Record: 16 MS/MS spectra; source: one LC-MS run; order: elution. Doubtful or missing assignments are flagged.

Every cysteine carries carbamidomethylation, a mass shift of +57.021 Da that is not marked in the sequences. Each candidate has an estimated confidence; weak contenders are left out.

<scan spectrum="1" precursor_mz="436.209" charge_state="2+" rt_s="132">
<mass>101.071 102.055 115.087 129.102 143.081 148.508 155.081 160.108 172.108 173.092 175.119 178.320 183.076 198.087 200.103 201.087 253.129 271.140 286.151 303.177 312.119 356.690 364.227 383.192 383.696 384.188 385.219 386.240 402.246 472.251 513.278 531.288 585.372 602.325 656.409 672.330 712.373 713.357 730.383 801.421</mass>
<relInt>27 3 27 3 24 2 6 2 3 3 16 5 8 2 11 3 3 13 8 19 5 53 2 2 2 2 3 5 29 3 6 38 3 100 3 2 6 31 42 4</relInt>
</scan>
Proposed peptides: no peptide assigned
Seems to contain ions of: AAQAEVQR (2+), giving b2 at 143.081; y1 at 175.119; b3 at 271.140; y2 at 303.177; y3 at 402.246; y4 at 531.288; y5 at 602.325; y6 at 730.383; y7 at 801.421

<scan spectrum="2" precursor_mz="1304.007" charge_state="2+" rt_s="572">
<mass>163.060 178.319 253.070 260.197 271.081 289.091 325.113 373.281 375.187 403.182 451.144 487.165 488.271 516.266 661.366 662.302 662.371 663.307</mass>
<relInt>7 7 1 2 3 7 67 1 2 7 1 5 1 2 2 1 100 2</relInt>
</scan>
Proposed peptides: no reliable match

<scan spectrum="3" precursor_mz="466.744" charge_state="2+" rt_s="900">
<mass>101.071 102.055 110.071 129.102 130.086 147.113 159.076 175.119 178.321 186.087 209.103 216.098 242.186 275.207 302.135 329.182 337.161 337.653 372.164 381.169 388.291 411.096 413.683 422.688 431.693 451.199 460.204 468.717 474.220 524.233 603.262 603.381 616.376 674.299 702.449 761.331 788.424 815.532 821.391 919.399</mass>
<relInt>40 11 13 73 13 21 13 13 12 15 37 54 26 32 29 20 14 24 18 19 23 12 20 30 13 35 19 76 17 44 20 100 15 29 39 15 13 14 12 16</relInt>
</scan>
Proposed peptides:
#1 GSGDSQLIR (confidence 0.75)
#2 something else (confidence 0.25)
Marked peaks: imm Q at 101.071; y1 at 175.119; y5 at 616.376; y7 at 788.424
Likely co-fragmented peptide: AHQHEASTGQLVSQLKK (4+), giving y1 at 147.113; b2 at 209.103; y2 at 275.207; b3 at 337.161; y3 at 388.291; b4 at 474.220; b5 at 603.262; y5 at 603.381; b6 at 674.299; y6 at 702.449; b7 at 761.331; y7 at 815.532; b9 at 919.399

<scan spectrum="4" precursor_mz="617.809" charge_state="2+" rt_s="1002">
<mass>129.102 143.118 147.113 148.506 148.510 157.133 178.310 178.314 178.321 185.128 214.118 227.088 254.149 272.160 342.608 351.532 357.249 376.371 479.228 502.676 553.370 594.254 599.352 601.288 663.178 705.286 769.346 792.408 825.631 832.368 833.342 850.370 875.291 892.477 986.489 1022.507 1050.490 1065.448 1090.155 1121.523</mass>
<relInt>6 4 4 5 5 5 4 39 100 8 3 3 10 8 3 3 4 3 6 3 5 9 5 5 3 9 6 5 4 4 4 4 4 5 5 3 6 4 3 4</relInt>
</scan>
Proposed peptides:
#1 LASLM(+15.99)QQQGDK (confidence 0.85)
#2 something else (confidence 0.15)
Marked peaks: y1-H2O at 129.102; y1 at 147.113; a2 at 157.133; b2 at 185.128; b3-H2O at 254.149; b3 at 272.160; y7-H2O at 832.368; y7-NH3 at 833.342; y7 at 850.370; y9-CH4SO at 986.489; y9 at 1050.490; y10 at 1121.523

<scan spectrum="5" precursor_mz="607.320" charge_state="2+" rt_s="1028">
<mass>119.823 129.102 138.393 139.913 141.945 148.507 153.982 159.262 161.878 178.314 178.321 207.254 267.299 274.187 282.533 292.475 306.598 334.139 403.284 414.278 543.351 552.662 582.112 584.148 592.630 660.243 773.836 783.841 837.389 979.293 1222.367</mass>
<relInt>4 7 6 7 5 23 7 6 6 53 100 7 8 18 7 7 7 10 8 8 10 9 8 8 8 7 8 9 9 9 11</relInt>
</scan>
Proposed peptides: no confident match

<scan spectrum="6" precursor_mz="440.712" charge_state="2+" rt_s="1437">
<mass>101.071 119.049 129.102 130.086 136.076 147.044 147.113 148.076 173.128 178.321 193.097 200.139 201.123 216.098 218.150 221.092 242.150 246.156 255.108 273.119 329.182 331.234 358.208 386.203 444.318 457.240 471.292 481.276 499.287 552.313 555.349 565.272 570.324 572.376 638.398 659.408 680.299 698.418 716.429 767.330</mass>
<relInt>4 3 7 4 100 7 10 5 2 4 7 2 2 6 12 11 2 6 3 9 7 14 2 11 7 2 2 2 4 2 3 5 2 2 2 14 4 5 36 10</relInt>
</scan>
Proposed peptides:
#1 ISDGFDAR (confidence 0.35)
#2 LSDGFDAR (confidence 0.35)
#3 something else (confidence 0.30)
Marked peaks, assuming the first: a2 at 173.128; b2 at 201.123; y2 at 246.156; y5 at 565.272; y6 at 680.299; y7 at 767.330
Likely co-fragmented peptide: YGSQILAK (2+), giving y1 at 147.113; y2 at 218.150; b2 at 221.092; y3 at 331.234; y4 at 444.318; y5 at 572.376; y6 at 659.408; y7 at 716.429

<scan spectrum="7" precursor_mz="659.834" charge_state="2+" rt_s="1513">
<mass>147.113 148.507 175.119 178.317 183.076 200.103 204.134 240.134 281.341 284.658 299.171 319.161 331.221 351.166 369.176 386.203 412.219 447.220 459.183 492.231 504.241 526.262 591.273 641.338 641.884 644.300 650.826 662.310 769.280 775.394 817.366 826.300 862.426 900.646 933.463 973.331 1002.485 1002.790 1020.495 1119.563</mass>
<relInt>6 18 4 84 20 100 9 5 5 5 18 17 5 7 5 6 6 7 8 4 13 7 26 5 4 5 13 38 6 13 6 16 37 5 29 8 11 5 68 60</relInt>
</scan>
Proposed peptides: unassigned

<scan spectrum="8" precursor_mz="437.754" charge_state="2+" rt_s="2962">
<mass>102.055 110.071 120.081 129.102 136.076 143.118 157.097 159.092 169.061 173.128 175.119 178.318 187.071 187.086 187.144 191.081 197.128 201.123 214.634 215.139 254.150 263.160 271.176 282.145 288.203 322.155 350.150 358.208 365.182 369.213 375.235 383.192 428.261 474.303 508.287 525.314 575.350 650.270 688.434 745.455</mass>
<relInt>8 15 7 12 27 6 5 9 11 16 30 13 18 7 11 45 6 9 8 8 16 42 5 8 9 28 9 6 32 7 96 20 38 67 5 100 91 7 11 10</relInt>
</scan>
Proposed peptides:
#1 (+42.01)-SGLLSSIR (confidence 0.95)
Marked peaks: a1 at 102.055; b2-H2O at 169.061; y1 at 175.119; b2 at 187.071; y2-NH3 at 271.176; b3-H2O at 282.145; y2 at 288.203; y3-NH3 at 358.208; y3 at 375.235; y5 at 575.350; y6 at 688.434; y7 at 745.455

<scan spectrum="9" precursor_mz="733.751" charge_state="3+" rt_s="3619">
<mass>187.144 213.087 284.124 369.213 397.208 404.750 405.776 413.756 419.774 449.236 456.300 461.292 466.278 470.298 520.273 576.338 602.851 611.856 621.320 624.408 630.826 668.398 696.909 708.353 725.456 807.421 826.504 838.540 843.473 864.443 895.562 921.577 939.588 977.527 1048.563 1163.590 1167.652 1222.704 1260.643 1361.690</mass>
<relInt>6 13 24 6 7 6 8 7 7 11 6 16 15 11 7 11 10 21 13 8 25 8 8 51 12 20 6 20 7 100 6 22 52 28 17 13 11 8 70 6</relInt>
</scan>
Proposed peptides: no peptide assigned

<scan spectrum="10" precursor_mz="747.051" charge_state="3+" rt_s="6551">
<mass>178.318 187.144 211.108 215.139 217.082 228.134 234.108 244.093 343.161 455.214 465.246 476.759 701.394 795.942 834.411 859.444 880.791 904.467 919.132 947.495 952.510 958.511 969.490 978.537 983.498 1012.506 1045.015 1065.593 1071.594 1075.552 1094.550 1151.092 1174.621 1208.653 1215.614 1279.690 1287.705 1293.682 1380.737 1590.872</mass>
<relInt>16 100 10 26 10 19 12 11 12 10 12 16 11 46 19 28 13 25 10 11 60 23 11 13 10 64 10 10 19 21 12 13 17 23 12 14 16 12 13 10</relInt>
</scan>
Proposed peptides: no reliable match
Seems to contain ions of: TLSEGCPLTAHLVWEQLQR (3+), giving b2 at 215.139; y6 at 859.444; y7 at 958.511; y8 at 1071.594; y9 at 1208.653; y10 at 1279.690; y11 at 1380.737; y13 at 1590.872

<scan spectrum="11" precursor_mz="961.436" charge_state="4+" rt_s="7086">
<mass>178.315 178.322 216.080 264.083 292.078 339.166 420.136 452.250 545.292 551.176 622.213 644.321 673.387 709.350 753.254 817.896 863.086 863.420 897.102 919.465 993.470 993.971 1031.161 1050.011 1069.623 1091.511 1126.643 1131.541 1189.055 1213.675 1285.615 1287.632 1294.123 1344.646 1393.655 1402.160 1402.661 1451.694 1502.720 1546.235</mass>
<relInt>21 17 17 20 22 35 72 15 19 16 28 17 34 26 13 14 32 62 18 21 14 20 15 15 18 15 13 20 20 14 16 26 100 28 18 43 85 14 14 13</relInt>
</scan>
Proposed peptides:
#1 CMQMAMSTVDTPIDYLNTHGTSTPVGDAKEMEGVR (confidence 0.90)
Marked peaks: a2 at 264.083; b2 at 292.078; b3 at 420.136; b4 at 551.176; b5 at 622.213; y12^2 at 644.321; b6 at 753.254; y24^3 at 863.086; y24^3 isotope at 863.420; y8 at 919.465; y19^2 at 993.470; y19^2 isotope at 993.971; y20^2 at 1050.011; y10 at 1091.511; y21^2 at 1131.541; y22^2 at 1189.055; y24-NH3^2 at 1285.615; y12 at 1287.632; y24^2 at 1294.123; y25^2 at 1344.646; y26-NH3^2 at 1393.655; y26^2 at 1402.160; y26^2 isotope at 1402.661; y27^2 at 1451.694

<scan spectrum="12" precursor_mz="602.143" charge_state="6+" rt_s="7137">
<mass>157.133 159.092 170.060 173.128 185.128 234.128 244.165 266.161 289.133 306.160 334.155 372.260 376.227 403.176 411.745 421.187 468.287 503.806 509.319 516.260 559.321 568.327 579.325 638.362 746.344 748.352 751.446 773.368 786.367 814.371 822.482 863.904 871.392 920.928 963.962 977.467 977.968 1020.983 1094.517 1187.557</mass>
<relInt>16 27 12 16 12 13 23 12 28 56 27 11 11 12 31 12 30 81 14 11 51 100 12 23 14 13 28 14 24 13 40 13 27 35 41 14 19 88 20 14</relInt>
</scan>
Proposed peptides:
#1 NFSLAMPYLIDEGYSRGDLGLAMSAIAIAYGLSK (confidence 0.60)
#2 something else (confidence 0.40)
Marked peaks: a2 at 234.128; y7^2 at 376.227; y8^2 at 411.745; y9^2 at 468.287; y10^2 at 503.806; y6 at 638.362; y7 at 751.446; y8 at 822.482

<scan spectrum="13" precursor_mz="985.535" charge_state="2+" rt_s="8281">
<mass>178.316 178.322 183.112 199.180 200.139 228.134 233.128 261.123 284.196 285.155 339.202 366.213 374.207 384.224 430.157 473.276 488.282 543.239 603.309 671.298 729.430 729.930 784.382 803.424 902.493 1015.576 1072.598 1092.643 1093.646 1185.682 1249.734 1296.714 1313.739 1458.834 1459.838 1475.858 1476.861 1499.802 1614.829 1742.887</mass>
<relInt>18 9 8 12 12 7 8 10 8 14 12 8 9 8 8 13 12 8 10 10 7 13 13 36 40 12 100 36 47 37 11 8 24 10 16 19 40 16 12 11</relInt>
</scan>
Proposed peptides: unidentified
Seems to contain ions of: LIGADGEQIGIVSIDEALR (2+), giving b3 at 284.196; y4 at 488.282; y5 at 603.309; b8 at 784.382; y7 at 803.424; y8 at 902.493; y9 at 1015.576; y10 at 1072.598; y11 at 1185.682; y12 at 1313.739; y14 at 1499.802; y15 at 1614.829; y17 at 1742.887

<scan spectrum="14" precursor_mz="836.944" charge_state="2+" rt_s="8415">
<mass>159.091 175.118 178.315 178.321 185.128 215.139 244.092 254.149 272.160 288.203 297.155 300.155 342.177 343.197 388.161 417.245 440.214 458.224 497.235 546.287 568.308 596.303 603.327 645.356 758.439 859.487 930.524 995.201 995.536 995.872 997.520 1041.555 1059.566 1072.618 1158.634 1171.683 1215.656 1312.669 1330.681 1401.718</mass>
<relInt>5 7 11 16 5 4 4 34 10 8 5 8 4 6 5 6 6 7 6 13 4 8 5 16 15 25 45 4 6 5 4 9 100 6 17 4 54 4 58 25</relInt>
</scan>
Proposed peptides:
#1 GTLADGVEATLVEELR (confidence 0.99)
Marked peaks: y1 at 175.118; internal LA at 185.128; internal TL at 215.139; internal ADG at 244.092; b3-H2O at 254.149; b3 at 272.160; y2 at 288.203; internal LAD at 300.155; b4 at 343.197; y3 at 417.245; b5-H2O at 440.214; b5 at 458.224; b6-H2O at 497.235; y4 at 546.287; b7-H2O at 596.303; y5 at 645.356; y6 at 758.439; y7 at 859.487; y8 at 930.524; y9-H2O at 1041.555; y9 at 1059.566; y10 at 1158.634; y11 at 1215.656; y12-H2O at 1312.669; y12 at 1330.681; y13 at 1401.718

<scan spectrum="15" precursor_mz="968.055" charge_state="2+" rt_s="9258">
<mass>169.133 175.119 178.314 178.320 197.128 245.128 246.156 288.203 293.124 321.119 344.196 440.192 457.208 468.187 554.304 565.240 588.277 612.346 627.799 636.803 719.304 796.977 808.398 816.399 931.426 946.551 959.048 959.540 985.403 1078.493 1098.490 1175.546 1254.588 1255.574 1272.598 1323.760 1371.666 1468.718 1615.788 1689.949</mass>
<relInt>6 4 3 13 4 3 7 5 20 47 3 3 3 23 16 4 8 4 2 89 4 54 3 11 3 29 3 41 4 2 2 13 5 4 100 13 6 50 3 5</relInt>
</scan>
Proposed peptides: no reliable match

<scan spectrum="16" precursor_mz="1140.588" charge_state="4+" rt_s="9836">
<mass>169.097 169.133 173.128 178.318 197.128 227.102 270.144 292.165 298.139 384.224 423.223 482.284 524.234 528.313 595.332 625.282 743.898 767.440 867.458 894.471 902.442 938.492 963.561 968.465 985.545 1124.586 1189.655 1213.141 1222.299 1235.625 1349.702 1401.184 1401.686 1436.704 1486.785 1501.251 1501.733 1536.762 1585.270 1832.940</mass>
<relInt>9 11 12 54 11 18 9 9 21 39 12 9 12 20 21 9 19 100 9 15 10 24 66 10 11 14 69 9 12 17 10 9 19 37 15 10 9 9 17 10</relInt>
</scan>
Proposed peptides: not identified

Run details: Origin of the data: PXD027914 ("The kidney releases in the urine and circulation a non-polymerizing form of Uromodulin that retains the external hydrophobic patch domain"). Recorded for this sample: organism: Homo sapiens; method: Orbitrap Fusion Lumos, trypsin digest, EThcD. Protein cleavage by trypsin. The peptide ions were fragmented by HCD.